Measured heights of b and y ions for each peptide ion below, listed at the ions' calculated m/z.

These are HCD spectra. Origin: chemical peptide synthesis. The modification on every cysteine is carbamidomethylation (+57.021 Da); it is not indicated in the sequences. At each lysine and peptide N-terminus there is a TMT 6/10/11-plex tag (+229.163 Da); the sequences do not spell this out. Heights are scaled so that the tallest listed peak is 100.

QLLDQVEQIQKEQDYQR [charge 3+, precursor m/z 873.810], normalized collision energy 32
<pre>
175.119 33 <y1>
358.229 50 <b1>
466.241 100 <y3>
471.313 33 <b2>
584.397 25 <b3>
699.424 58 <b4>
709.326 17 <y5>
782.918 17 <y10²⁺>
827.482 33 <b5>
838.369 8 <y6>
847.439 8 <y11²⁺>
891.530 8 <b11²⁺>
926.551 17 <b6>
956.051 8 <b12²⁺>
961.003 25 <y13²⁺>
1055.593 17 <b7>
1075.058 8 <y15²⁺>
1077.594 33 <b14²⁺>
1131.600 8 <y16²⁺>
1195.627 8 <y7>
1223.155 17 <b16²⁺>
</pre>

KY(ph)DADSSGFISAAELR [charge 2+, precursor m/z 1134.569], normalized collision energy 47
<pre>
175.119 100 <y1>
288.203 88 <y2>
417.246 8 <y3>
488.283 8 <y4>
559.320 15 <y5>
587.428 26 <b1>
646.352 14 <y6>
681.821 9 <b8²⁺>
759.436 6 <y7>
906.504 4 <y8>
945.485 15 <b3>
963.526 9 <y9>
1050.558 5 <y10>
1131.549 6 <b5>
1137.590 26 <y11>
1218.581 4 <b6>
1252.617 4 <y12>
1323.654 13 <y13>
</pre>

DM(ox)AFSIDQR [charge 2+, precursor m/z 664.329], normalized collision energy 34
<pre>
175.119 7 <y1>
303.178 100 <y2>
345.197 9 <b1>
492.233 1 <b2>
531.289 1 <y4>
563.270 2 <b3>
618.321 2 <y5>
710.338 2 <b4>
765.389 1 <y6>
797.370 3 <b5>
836.426 2 <y7>
910.454 1 <b6>
1025.481 9 <b7>
</pre>

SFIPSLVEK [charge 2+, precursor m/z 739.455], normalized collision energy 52
<pre>
317.202 100 <b1>
376.276 11 <y1>
464.271 32 <b2>
505.318 5 <y2>
577.355 6 <b3>
604.387 2 <y3>
</pre>

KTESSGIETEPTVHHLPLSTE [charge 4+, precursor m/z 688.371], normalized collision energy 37
<pre>
148.060 47 <y1>
249.108 41 <y2>
294.218 4 <b1²⁺>
336.140 7 <y3>
344.742 2 <b2²⁺>
409.263 7 <b3²⁺>
452.779 5 <b4²⁺>
496.295 7 <b5²⁺>
524.806 64 <b6²⁺>
546.277 14 <y5>
581.348 63 <b7²⁺>
587.428 4 <b1>
645.869 82 <b8²⁺>
652.354 52 <b14³⁺>
696.393 46 <b9²⁺>
698.041 50 <b15³⁺>
735.735 45 <b16³⁺>
760.914 100 <b10²⁺>
768.086 6 <b17³⁺>
796.420 3 <y7>
809.440 5 <b11²⁺>
859.964 24 <b12²⁺>
909.498 20 <b13²⁺>
933.479 4 <y8>
978.028 17 <b14²⁺>
1048.604 4 <b6>
1230.648 5 <y11>
1290.731 4 <b8>
1520.821 5 <b10>
</pre>

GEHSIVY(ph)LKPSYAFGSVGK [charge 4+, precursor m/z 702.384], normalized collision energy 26
<pre>
266.686 8 <y3²⁺>
310.202 5 <y4²⁺>
320.666 12 <b4²⁺>
376.276 22 <y1>
377.208 11 <b5²⁺>
426.742 17 <b6²⁺>
433.297 100 <y2>
522.621 48 <b9³⁺>
532.366 20 <y3>
548.257 17 <b7²⁺>
604.799 6 <b8²⁺>
619.398 14 <y4>
621.340 10 <y10²⁺>
662.016 52 <b13³⁺>
676.419 32 <y5>
711.039 32 <b14³⁺>
730.046 21 <b15³⁺>
759.057 13 <b16³⁺>
783.428 70 <b9²⁺>
799.969 8 <y11²⁺>
811.087 7 <b18³⁺>
823.488 14 <y6>
978.026 7 <y13²⁺>
992.521 18 <b13²⁺>
1066.055 11 <b14²⁺>
1094.566 10 <b15²⁺>
1241.673 12 <y10>
</pre>

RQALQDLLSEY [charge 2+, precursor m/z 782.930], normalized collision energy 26
<pre>
182.081 4 <y1>
311.124 3 <y2>
386.271 2 <b1>
398.156 6 <y3>
413.758 4 <b5²⁺>
471.272 73 <b6²⁺>
511.240 2 <y4>
514.330 1 <b2>
527.814 31 <b7²⁺>
584.356 55 <b8²⁺>
585.367 3 <b3>
624.324 4 <y5>
627.872 34 <b9²⁺>
692.393 100 <b10²⁺>
698.451 5 <b4>
826.510 4 <b5>
867.409 1 <y7>
941.537 13 <b6>
1054.621 7 <b7>
1167.705 14 <b8>
1254.737 5 <b9>
1383.779 2 <b10>
</pre>

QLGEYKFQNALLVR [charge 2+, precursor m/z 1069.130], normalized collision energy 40
<pre>
175.119 53 <y1>
358.229 100 <b1>
471.313 15 <b2>
528.334 13 <b3>
571.393 17 <y5>
657.377 25 <b4>
685.436 9 <y6>
726.916 10 <b8²⁺>
783.938 56 <b9²⁺>
805.467 16 <y11²⁺>
813.494 19 <y7>
819.456 40 <b10²⁺>
820.440 20 <b5>
875.998 20 <b11²⁺>
960.562 15 <y8>
</pre>

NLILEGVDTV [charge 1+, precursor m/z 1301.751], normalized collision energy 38
<pre>
344.213 67 <b1>
457.297 100 <b2>
570.381 73 <b3>
683.465 25 <b4>
812.508 16 <b5>
869.529 14 <b6>
968.598 3 <b7>
1083.625 4 <b8>
</pre>